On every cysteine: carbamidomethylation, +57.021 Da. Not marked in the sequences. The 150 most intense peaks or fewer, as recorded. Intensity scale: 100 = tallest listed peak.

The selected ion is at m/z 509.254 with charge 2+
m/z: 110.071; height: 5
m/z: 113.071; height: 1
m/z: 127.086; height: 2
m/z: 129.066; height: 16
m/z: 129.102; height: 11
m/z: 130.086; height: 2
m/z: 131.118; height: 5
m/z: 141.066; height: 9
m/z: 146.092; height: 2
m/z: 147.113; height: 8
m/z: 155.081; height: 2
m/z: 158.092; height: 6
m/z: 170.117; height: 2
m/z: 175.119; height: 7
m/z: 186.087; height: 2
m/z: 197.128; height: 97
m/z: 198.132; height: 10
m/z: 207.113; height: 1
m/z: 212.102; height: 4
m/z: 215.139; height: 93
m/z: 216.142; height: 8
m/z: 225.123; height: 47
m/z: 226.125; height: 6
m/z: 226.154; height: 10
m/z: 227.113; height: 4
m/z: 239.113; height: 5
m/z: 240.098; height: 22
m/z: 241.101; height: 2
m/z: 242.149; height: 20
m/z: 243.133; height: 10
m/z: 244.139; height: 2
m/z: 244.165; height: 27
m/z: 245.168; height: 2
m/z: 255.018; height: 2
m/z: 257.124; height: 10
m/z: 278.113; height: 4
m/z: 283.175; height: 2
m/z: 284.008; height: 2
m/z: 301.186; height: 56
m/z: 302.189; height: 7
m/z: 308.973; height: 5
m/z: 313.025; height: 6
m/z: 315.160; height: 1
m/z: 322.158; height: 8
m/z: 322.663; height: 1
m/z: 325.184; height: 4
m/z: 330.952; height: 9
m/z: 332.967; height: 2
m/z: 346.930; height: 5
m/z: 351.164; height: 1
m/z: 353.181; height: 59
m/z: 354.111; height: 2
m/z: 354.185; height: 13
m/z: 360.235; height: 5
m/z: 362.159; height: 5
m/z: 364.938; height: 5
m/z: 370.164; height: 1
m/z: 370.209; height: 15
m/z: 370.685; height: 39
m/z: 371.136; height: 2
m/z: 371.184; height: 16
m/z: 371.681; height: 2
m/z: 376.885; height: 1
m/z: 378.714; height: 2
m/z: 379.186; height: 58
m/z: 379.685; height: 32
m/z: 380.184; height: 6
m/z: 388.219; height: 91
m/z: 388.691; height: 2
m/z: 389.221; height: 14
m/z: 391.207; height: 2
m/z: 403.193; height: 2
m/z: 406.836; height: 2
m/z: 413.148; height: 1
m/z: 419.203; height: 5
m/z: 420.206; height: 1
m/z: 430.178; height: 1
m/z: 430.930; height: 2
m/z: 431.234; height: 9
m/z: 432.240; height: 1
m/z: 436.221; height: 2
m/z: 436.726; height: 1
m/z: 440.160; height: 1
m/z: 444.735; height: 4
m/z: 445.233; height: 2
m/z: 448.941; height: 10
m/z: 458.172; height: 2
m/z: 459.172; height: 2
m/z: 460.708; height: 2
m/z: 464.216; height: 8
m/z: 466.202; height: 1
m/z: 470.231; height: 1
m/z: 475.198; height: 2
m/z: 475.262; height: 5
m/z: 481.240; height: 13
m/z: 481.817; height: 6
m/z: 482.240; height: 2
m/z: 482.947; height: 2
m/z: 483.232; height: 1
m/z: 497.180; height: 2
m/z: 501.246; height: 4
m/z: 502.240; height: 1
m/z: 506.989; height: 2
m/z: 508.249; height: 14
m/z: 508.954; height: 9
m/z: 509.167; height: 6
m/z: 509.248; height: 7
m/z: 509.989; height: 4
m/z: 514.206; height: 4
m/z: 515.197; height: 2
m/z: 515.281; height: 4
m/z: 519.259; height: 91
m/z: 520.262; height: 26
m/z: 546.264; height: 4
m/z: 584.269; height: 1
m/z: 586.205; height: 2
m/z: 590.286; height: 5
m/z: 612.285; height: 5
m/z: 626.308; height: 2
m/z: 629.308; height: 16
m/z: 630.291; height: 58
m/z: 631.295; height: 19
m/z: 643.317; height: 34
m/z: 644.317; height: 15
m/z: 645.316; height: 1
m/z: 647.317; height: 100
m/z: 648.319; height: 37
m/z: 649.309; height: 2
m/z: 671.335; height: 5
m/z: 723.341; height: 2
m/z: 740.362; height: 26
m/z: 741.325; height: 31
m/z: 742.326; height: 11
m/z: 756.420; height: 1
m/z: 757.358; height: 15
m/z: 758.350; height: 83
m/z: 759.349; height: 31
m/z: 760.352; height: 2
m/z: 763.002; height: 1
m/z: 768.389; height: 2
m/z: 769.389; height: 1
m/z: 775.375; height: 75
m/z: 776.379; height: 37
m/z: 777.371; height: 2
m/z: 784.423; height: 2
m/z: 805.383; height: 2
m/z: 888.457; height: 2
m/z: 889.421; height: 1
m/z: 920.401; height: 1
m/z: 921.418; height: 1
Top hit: ELQQMSGPK, confident
Mods: none; Share of listed intensity explained: 67%; Neutral mass: 1016.493 Da
Fragment matches: y6 647.317; a2 215.139; y5 519.259; y4 388.219; y7-NH3 758.350; y7 775.375; b3-H2O 353.181; y7-H2O++ 379.186; b5 630.291; y3 301.186; b2-H2O 225.123; y7 M+1 776.379; y6 M+1 648.319; y7-H2O++ M+1 379.685; y7-NH3 M+1 759.349; y2 244.165; y5 M+1 520.262; internal-LQ 242.149; b5 M+1 631.295; y6-H2O 629.308; y4-H2O 370.209; y7-H2O 757.358; y4 M+1 389.221; b4-H2O 481.240; b3-H2O M+1 354.185; y1-H2O 129.102; internal-QQ 257.124; y2-H2O 226.154; b2 243.133; a2 M+1 216.142; y1 147.113; y3 M+1 302.189; y7-H2O++ M+2 380.184; b2-H2O M+1 226.125; b5-H2O 612.285; y8++ 444.735; y5-H2O 501.246; internal-GP 155.081; b4-H2O M+1 482.240; y8-NH3++ 436.221; y8++ M+1 445.233; y8 888.457; y1-NH3 130.086; b2 M+1 244.139; y2 M+1 245.168; y3-H2O 283.175; y7-NH3 M+2 760.352; internal-QQMS 475.198; internal-GP-CO 127.086; y8-NH3++ M+1 436.726; y6-H2O++ 315.160

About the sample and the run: Origin (species): Homo sapiens. Fragmentation by HCD.